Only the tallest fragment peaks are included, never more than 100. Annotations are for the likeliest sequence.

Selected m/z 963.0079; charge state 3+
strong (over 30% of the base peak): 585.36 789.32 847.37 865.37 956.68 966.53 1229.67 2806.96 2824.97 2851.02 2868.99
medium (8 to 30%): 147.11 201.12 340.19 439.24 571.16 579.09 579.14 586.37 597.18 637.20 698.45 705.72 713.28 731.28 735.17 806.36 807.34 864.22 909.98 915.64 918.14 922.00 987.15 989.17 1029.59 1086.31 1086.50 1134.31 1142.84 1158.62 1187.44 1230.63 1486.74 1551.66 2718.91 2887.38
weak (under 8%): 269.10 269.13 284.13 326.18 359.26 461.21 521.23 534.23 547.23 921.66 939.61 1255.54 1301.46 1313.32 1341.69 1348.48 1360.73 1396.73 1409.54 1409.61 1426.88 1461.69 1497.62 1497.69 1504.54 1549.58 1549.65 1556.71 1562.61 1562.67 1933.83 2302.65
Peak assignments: no ion series assigned
Candidates: not identified
Measured neutral mass: 2886.002 Da

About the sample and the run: The sample analysed here came from Arabidopsis thaliana. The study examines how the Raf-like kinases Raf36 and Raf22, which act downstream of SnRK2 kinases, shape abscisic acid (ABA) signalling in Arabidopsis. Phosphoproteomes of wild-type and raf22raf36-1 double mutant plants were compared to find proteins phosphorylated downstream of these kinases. The digestion used trypsin. Source instrument: TripleTOF 5600.